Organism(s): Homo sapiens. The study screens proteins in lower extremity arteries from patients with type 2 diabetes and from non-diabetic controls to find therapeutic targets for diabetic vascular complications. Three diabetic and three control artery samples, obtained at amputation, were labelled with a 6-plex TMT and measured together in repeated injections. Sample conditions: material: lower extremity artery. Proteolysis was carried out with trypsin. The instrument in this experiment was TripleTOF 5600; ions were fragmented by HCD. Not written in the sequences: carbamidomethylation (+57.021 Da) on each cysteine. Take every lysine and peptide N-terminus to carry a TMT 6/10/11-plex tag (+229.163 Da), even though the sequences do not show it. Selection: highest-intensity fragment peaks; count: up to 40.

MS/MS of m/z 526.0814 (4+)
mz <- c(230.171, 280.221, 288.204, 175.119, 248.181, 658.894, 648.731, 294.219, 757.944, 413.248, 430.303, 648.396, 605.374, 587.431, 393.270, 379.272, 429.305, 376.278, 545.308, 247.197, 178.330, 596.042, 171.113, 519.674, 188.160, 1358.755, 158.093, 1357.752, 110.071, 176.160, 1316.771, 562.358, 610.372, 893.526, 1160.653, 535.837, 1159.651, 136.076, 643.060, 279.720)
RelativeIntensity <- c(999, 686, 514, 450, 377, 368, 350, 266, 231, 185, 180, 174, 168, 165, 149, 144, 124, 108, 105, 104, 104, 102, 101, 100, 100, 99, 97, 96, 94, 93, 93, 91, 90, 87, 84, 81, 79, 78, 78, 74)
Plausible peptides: no reliable match